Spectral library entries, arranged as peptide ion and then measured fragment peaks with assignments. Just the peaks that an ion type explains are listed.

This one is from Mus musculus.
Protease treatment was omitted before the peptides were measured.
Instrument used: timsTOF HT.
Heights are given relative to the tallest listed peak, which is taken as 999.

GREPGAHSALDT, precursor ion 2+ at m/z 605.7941
214.127	27	b(2)
325.157	22	b(3)-H2O
330.162	24	y(3)-H2O
343.171	88	b(3)
353.174	137	b(7)^2
387.185	27	int. SALD
387.684	183	b(8)-H2O^2
396.693	503	b(8)^2
423.204	439	b(4)-NH3
432.209	411	b(9)^2
479.744	54	b(10)-H2O^2
488.231	24	y(5)-H2O
488.753	579	b(10)^2
497.244	45	b(5)
506.244	31	y(5)
537.259	118	b(11)-H2O^2
546.266	999	b(11)^2
568.288	308	b(6)
596.790	240	parent-H2O^2
643.301	31	y(6)
705.344	198	b(7)
792.379	27	b(8)
863.409	80	b(9)
868.424	23	y(9)
997.471	22	y(10)
Probability: 0.99